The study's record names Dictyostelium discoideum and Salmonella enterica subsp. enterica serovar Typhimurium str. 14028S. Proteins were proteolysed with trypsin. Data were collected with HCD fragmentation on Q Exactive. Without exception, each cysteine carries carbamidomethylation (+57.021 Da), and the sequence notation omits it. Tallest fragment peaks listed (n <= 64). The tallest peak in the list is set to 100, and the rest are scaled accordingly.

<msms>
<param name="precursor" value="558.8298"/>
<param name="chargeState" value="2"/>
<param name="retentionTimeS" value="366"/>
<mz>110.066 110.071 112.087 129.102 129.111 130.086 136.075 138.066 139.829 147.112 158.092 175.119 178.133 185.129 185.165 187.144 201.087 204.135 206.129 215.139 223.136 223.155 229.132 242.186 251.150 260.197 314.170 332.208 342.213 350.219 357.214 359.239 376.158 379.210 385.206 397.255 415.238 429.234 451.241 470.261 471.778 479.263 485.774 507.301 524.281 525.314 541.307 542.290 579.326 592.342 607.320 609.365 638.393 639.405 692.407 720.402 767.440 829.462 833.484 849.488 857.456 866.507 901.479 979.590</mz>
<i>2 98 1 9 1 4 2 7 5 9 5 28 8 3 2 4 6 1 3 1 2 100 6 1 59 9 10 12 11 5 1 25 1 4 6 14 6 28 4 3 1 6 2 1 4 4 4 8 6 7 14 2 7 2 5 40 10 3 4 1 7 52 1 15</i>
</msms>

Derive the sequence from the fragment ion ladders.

Converting the precursor at m/z 558.8298 (2+) to neutral mass gives 1115.645 Da.

y series, C-terminal residue first, counted from water plus a proton (19.018):
y1 147.112: +128.094 = K
y2 260.197: +113.085 = L/I
y3 397.255: +137.058 = H
y4 525.314: +128.059 = Q
y5 638.393: +113.079 = L/I
y6 767.440: +129.047 = E
y7 866.507: +99.067 = V
y8 979.590: +113.083 = L/I
Subtracting the last y ion from MH+: 137.06 = H

In the b series, reading runs from the N-terminus and begins at a proton (1.007):
b2 251.150: +250.143 = a gap, perhaps H + L/I
b3 350.219: +99.069 = V
b4 479.263: +129.044 = E
b5 592.342: +113.079 = L/I
b6 720.402: +128.060 = Q
b7 857.456: +137.054 = H
Difference between MH+ less water and the last b ion: 241.19 = a gap, perhaps K + L/I

HIVEIQHIK matches; calculated mass 1115.645 Da. Telling L from I takes more than these masses.

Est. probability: 99%
Explained peaks: 223.155: a2, 110.071: imm(H), 251.150: b2, 866.507: y7, 720.402: b6, 429.234: b7++, 979.590: y8, 397.255: y3, 332.208: b3-H2O, 767.440: y6, 260.197: y2, 147.112: y1, 129.102: y1-H2O, 592.342: b5, 638.393: y5, 857.456: b7, 479.263: b4, 350.219: b3, 692.407: a6, 130.086: y1-NH3, 525.314: y4, 379.210: int IQH, 470.261: int VEIQ, 829.462: a7, 485.774: b8++, 507.301: y4-H2O, 242.186: y2-H2O, 849.488: y7-NH3